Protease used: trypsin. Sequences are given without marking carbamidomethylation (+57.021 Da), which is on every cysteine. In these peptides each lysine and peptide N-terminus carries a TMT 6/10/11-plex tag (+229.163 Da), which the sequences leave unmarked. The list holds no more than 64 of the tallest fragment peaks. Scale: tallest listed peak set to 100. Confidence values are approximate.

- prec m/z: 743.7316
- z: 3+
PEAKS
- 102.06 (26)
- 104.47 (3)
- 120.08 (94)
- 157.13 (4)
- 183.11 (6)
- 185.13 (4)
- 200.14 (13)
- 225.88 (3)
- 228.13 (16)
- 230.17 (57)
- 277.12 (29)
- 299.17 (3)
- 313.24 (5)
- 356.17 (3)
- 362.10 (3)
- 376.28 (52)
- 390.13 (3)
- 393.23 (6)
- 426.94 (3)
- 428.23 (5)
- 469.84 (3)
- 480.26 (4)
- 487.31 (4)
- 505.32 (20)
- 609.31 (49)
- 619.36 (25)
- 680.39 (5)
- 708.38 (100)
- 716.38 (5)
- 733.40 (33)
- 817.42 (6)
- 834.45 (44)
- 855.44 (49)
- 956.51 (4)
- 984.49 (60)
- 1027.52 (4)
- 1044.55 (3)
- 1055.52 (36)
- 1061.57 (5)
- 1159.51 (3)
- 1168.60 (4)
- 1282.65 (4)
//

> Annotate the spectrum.
y1 +K = 376.28, y2 +E = 505.32, y3 +N = 619.36, y4 +N = 733.40, y5 +T = 834.45, y7 +NI = 1061.57, b1 +Y = 393.23, b2 +S = 480.26, b3 +E = 609.31, b4 +V = 708.38, b5 +F = 855.44, b6 +E = 984.49, b7 +A = 1055.52, b8 +I = 1168.60, b9 +N = 1282.65, y2-H2O = 487.31, y4-NH3 = 716.38, y5-NH3 = 817.42, y7-NH3 = 1044.55, internal AI-CO = 157.13, internal AI = 185.13, internal IN-CO = 200.14, internal IN = 228.13, internal FE = 277.12, internal AIN = 299.17, imm. E = 102.06, imm. F = 120.08, intact tag = 230.17

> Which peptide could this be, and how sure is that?
YSEVFEAINITNNEK
Match confidence: confident, 99%